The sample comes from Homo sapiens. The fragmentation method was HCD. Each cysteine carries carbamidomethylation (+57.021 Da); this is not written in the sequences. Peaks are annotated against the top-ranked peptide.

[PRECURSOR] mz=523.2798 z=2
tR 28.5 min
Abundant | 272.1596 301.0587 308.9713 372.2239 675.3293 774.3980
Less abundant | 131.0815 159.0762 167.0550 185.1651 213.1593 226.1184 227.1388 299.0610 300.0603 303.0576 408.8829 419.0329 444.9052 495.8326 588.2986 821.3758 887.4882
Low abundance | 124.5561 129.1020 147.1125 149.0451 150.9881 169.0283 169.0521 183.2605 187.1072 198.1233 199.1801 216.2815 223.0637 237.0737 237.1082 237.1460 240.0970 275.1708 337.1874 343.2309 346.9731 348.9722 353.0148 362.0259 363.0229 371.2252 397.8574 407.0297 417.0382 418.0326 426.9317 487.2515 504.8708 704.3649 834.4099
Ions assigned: y1-H2O = 129.1020 | a2 = 131.0815 | y1 = 147.1125 | b2 = 159.0762 | int IV-CO = 185.1651 | int VS = 187.1072 | int PQ-CO = 198.1233 | int IV = 213.1593 | int PQ = 226.1184 | b3 = 272.1596 | y2 = 275.1708 | a4 = 343.2309 | b4 = 371.2252 | y3 = 372.2239 | y4 = 487.2515 | y5 = 588.2986 | y6 = 675.3293 | y7 = 774.3980 | y8 = 887.4882
Match: SAIVSTDPQK
Reliability: very high, 99%
Modified residues: none | Elemental formula: C44H76N12O17 | Monoisotopic mass: 1044.5451 Da | Bonds covered: 8 of 9 | Organism: Homo sapiens | Precursor neutral mass: 1044.545 Da